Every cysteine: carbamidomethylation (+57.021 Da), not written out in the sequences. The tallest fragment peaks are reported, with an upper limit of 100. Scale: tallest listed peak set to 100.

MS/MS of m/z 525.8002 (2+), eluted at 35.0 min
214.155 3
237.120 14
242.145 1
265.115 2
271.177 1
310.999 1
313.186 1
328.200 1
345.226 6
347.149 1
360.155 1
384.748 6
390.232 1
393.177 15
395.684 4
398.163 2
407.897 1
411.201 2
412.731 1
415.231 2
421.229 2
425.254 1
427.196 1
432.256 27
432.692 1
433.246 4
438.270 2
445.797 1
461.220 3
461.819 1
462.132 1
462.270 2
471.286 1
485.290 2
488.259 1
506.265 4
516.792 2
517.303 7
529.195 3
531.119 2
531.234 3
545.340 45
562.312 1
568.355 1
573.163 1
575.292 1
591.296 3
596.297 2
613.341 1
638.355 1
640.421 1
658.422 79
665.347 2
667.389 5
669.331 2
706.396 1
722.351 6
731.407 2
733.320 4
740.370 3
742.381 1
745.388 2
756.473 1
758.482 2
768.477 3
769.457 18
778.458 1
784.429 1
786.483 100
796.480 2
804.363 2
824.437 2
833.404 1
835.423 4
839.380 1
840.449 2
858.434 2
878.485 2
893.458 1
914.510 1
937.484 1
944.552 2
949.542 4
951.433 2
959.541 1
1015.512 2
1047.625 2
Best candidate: TYQLISGLR
Est. probability: 0.99
Also possible: none found
Cleavages seen: 6 of 8
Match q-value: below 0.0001
Observed mass: 1049.586 Da
Explained peaks:
  237.12 a2
  265.12 b2
  271.18 y2-NH3
  328.20 y3-NH3
  345.23 y3
  393.18 b3
  415.23 y4-NH3
  432.26 y4
  488.26 b4-H2O
  506.27 b4
  516.79 precursor-H2O 2+
  545.34 y5
  640.42 y6-H2O
  658.42 y6
  745.39 b7-H2O
  768.48 y7-H2O
  769.46 y7-NH3
  786.48 y7
  949.54 y8

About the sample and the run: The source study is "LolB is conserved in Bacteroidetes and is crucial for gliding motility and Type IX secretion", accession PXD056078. Taxonomy: Flavobacterium johnsoniae. The proteins were cleaved with trypsin. Spectrometer: timsTOF Pro.